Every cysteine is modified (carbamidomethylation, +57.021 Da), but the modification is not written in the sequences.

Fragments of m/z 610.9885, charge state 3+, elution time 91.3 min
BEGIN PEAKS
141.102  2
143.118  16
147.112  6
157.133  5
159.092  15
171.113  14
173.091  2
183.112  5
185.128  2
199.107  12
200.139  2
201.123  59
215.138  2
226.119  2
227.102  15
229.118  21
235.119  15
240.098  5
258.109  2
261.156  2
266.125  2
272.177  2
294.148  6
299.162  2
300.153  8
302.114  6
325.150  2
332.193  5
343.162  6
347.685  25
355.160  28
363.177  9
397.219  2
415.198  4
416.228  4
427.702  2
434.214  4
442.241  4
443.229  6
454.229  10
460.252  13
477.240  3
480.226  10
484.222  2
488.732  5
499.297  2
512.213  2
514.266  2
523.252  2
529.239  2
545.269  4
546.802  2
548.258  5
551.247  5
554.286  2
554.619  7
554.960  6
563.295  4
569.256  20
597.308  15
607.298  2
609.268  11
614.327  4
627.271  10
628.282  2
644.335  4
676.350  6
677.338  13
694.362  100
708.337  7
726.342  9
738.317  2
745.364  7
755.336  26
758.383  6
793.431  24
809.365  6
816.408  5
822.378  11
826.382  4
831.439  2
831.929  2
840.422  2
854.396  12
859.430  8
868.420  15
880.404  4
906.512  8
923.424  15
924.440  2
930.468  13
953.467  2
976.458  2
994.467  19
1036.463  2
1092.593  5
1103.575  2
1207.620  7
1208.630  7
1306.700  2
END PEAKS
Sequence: VAPEQVDWIVPHQANK, secure
PTMs: none | Elemental formula: C83H127N23O24 | Theoretical neutral mass: 1829.9424 Da | Intensity explained: 49% | Bonds covered: 12 of 15 | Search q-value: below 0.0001 | Taxon: Bdellovibrio bacteriovorus | Residues the ladder does not order: V1-A2, P3-Q5
Identified fragments: {"a2": 143.118, "y1": 147.112, "Imm-W": 159.092, "b2": 171.113, "y2": 261.156, "y5^2": 299.162, "y3": 332.193, "int QVD": 343.162, "y6^2": 347.685, "int PEQ": 355.160, "int PHQ": 363.177, "y7^2": 397.219, "int DWI": 415.198, "int PHQA": 434.214, "y4-18": 442.241, "y4-17": 443.229, "int PEQV": 454.229, "y4": 460.252, "int VDWI": 514.266, "int QVDW": 529.239, "y9^2": 546.802, "int PHQAN": 548.258, "y14^3": 554.286, "int PEQVD": 569.256, "y5": 597.308, "y6-17": 677.338, "y6": 694.362, "int PEQVDW": 755.336, "y7": 793.431, "y8": 906.512, "y9": 1092.593, "y10": 1207.620, "y10 M+1": 1208.630, "y11": 1306.700}

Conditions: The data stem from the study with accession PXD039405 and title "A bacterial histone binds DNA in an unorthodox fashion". Sample details: organism: Bdellovibrio bacteriovorus; material: cells; extract: whole cell extract; method: Q Exactive, HCD, 120 min gradient. The enzyme used for digestion was trypsin. The peptide ions were fragmented by HCD.